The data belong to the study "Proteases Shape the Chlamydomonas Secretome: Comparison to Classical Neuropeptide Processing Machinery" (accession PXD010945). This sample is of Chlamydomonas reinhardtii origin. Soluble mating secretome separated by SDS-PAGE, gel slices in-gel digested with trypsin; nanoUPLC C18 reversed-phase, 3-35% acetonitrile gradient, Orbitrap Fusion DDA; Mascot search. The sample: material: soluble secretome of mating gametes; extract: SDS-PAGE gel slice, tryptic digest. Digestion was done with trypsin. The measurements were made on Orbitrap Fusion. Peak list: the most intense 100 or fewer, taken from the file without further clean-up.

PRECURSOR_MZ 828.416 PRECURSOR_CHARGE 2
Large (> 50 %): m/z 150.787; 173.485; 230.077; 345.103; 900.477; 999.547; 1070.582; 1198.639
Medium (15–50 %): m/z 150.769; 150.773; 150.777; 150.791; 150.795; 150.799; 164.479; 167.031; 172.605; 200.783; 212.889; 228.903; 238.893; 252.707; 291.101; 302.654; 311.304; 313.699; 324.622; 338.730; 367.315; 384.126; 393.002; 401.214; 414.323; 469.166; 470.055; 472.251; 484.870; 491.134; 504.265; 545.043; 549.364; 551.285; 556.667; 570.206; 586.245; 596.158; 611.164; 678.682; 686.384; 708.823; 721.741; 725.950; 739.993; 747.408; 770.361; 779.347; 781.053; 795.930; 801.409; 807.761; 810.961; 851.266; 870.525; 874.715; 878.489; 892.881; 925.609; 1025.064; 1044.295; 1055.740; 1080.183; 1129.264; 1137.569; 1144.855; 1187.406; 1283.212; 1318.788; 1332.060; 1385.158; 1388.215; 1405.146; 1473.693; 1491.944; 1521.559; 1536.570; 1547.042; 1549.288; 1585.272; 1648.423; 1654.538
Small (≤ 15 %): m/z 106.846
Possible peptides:
1) NDDLQAVVDLTAPER | 0.99
PTMs: none
Elemental formula: C69H114N20O27
Monoisotopic mass: 1654.8162 Da
Share of listed intensity explained: 25%
Backbone bonds with an ion: 10 of 14
Protein: Ketopantoate reductase N-terminal domain-containing protein (CHLRE_10g435850v5, A0A2K3DA63)
Residues: 54-68
Protein's organism: Chlamydomonas reinhardtii
Observed mass: 1654.817 Da
Stretches of unproven order: N1-D2, L10-T11, P13-R15
Labelled peaks: 401.21 y3, 472.25 y4, 686.38 y6, 801.41 y7, 900.48 y8, 999.55 y9, 1070.58 y10, 1198.64 y11, 230.08 b2, 345.10 b3, 586.25 b5